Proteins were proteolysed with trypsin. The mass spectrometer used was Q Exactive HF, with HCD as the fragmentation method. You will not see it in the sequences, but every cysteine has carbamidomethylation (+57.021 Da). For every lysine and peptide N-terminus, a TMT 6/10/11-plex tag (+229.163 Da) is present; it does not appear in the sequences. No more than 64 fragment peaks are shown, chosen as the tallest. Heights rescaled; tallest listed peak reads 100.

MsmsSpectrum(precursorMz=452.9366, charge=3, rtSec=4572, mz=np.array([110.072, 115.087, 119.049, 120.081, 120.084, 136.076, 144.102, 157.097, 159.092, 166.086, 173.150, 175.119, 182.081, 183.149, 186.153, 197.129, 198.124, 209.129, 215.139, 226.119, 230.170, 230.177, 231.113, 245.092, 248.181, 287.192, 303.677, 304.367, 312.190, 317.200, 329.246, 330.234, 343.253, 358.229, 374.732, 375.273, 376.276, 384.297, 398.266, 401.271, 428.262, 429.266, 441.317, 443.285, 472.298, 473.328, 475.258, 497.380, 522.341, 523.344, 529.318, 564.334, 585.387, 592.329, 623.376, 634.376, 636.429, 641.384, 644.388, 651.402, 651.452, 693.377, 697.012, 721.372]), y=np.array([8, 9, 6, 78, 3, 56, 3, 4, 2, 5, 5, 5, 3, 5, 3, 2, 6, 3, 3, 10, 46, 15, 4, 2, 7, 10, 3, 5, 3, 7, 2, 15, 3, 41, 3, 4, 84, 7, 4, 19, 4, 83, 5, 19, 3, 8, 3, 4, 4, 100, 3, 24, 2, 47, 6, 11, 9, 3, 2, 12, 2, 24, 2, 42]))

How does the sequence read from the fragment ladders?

For the precursor at m/z 452.9366 in charge state 3+, the neutral mass is 1355.788 Da.

y series from the C-terminal end, starting value H2O + H+ (19.018):
y1 376.276: +357.258 = K(+229.16)
y2 523.344: +147.068 = F
y3 636.429: +113.085 = L/I
What remains between the final y ion and the whole peptide (MH+)? 720.37 = residues not identified by this step

b fragments, read from the N-terminus, starting with one proton (1.007):
b1 287.192: +286.185 = G with the terminal +229.16
b2 358.229: +71.037 = A
b3 429.266: +71.037 = A
b4 592.329: +163.063 = Y
b5 721.372: +129.043 = E
Last b ion to MH+ minus water: 617.41 = residues not identified by this step

Record: peptide GAAYEIFK, matched; mass 1355.785 Da, calculated. The steps do not tell L from I, so the letters chosen there are not shown by the ladders.

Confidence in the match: secure, 99%
Ions assigned:
mz,ion
120.08,Imm-F
136.08,Imm-Y
230.17,tag ion
287.19,b_1
330.23,a_2
358.23,b_2
376.28,y_1
401.27,a_3
429.27,b_3
523.34,y_2
564.33,a_4
592.33,b_4
636.43,y_3
693.38,a_5
721.37,b_5